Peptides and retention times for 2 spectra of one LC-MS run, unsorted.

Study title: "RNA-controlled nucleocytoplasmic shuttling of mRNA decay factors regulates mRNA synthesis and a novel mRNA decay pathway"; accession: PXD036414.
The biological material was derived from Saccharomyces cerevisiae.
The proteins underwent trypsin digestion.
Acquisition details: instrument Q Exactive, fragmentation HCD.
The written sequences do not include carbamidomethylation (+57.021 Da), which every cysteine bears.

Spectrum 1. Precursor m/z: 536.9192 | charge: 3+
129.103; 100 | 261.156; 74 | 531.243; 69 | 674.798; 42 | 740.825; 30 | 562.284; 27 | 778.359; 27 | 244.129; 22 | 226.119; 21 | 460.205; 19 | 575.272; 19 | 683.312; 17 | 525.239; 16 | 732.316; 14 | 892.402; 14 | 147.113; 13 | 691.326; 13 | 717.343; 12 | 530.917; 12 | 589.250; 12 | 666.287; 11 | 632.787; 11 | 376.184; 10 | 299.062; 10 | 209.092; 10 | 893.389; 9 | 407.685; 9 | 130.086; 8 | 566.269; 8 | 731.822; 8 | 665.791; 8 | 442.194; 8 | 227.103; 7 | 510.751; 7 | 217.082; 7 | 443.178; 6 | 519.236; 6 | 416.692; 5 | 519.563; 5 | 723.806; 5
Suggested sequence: KDTN(+0.98)EKNSESVDNK (confidence 99%)
Annotation: y1-H2O (129.103), y1-NH3 (130.086), y1 (147.113), int(DT) (217.082), b2-H2O (226.119), b2-NH3 (227.103), b2 (244.129), y2 (261.156), y3 (376.184), b7-NH3++ (407.685), b4-H2O (442.194), b4-NH3 (443.178), b4 (460.205), y9++ (510.751), parent-H2O+++ (530.917), parent-NH3+++ (531.243), y5 (562.284), y10-H2O++ (566.269), y10++ (575.272), b5 (589.250), y11++ (632.787), b12-H2O++ (665.791), b12-NH3++ (666.287), b12++ (674.798), y12++ (683.312), y6 (691.326), b6 (717.343), b13++ (731.822), y13-NH3++ (732.316), y13++ (740.825), y7 (778.359), y8 (892.402)
Elution time: 43.8 minutes

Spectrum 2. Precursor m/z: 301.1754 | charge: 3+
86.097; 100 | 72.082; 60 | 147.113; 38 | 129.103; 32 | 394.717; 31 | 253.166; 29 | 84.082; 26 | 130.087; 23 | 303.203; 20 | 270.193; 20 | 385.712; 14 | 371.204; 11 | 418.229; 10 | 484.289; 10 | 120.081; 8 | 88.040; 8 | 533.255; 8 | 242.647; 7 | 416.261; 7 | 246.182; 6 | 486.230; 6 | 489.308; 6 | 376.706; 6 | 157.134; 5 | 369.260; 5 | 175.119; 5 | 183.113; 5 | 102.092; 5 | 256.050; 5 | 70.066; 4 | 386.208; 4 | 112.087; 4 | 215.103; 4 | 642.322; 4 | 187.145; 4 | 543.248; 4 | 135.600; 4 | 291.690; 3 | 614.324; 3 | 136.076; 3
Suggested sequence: LRVDN(+0.98)GVK (confidence 99%)
Annotation: imm. V (72.082), imm. K-NH3 (84.082), imm. L/I (86.097), imm. D (88.040), imm. R-NH3 (112.087), y1-H2O (129.103), y1-NH3 (130.087), b2++ (135.600), y1 (147.113), int(VD) (215.103), b4++ (242.647), y2 (246.182), b2-NH3 (253.166), b2 (270.193), y3 (303.203), b3 (369.260), int(RVD) (371.204), y7-H2O++ (385.712), y7-NH3++ (386.208), y7++ (394.717), y4 (418.229), b4 (484.289), int(RVDN(+0.98)) (486.230), y5 (533.255)
Elution time: 53.9 minutes